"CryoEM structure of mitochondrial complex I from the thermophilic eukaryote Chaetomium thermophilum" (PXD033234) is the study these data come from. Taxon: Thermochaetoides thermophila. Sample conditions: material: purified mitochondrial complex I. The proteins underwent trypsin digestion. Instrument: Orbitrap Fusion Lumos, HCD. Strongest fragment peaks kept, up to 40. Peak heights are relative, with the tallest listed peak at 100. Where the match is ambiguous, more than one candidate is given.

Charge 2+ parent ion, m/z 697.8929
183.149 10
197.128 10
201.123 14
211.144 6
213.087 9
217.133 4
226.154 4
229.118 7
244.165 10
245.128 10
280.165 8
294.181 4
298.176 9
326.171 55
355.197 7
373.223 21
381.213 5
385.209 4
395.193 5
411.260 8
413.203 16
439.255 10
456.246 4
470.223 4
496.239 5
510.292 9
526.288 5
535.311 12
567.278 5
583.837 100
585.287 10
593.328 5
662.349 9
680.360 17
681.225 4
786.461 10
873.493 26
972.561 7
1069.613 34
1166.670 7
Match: DLPPVSGAIIWAR (90%)
Mods: none; Formula: C65H103N17O17; Theoretical neutral mass: 1393.7718 Da; Precursor error: -0.4 ppm; Cleavages seen: 5 of 12; Source protein: Dynein heavy chain, cytoplasmic (CTHT_0038920, G0S3U5); Location: 671-683; Species: Chaetomium thermophilum; Measured neutral mass: 1393.771 Da; Order not fixed by the main ion series: D1-L2, G7-R13
Fragment annotation:
183.149 10 int LP-CO
197.128 10 int PV
201.123 14 a2
211.144 6 int LP
213.087 9 ?
217.133 4 ?
226.154 4 ?
229.118 7 b2
244.165 10 ?
245.128 10 ?
280.165 8 ?
294.181 4 int PPV
298.176 9 a3
326.171 55 b3
355.197 7 ?
373.223 21 ?
381.213 5 int PPVS
385.209 4 ?
395.193 5 ?
411.260 8 ?
413.203 16 ?
439.255 10 ?
456.246 4 ?
470.223 4 ?
496.239 5 ?
510.292 9 ?
526.288 5 ?
535.311 12 y10++
567.278 5 ?
583.837 100 y11++
585.287 10 ?
593.328 5 ?
662.349 9 ?
680.360 17 ?
681.225 4 ?
786.461 10 y7
873.493 26 y8
972.561 7 y9
1069.613 34 y10
1166.670 7 y11